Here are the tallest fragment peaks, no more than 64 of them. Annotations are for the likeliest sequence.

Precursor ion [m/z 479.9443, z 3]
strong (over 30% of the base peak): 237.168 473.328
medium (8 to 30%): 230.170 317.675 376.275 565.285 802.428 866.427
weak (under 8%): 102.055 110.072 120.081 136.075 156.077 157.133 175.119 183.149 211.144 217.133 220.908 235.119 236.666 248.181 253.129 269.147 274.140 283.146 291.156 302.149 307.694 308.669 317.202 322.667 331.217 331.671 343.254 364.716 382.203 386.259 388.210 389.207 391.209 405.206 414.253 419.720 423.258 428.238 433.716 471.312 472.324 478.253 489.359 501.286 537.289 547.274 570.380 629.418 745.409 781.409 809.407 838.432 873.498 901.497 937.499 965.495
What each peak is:
* 376.28 = y1 +K(tmt)
* 473.33 = y2 +P
* 237.17 = y2(2+)
* 629.42 = y4 +GV
* 331.22 = b1 +(tmt)-T
* 478.25 = b2 +M(ox)
* 565.29 = b3 +S
* 809.41 = b5 +PF
* 866.43 = b6 +G
* 965.50 = b7 +V
* 414.25 = b2-CH4SO
* 501.29 = b3-CH4SO
* 547.27 = b3-H2O
* 745.41 = b5-CH4SO
* 802.43 = b6-CH4SO
* 901.50 = b7-CH4SO
* 537.29 = a3
* 781.41 = a5
* 838.43 = a6
* 937.50 = a7
* 302.15 = internal PFG
* 120.08 = imm F
* 230.17 = intact tag
Proposed sequence: (tmt)-TM(ox)SPFGVPK(tmt) (99%)
Molecular formula: C60[13C]8H110N12[15N]2O17S; Precursor error: +0.5 ppm; Cleavages seen: 7 of 8; Order not shown by the fragments: P4-F5

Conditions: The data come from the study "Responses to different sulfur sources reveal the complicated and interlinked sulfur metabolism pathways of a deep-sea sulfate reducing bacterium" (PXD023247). Derived from Oceanidesulfovibrio marinus. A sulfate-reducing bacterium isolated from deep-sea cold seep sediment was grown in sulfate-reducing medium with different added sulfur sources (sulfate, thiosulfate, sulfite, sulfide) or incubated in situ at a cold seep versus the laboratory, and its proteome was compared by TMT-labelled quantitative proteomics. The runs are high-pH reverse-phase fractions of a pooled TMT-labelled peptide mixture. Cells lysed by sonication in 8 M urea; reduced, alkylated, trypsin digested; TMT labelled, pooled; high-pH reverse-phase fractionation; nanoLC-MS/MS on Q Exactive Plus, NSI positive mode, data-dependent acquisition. Sample details: run type: fraction series; strain: CS1; material: cells. Digestion of the proteins employed trypsin. Fragmentation was carried out by HCD, with Q Exactive Plus as the instrument.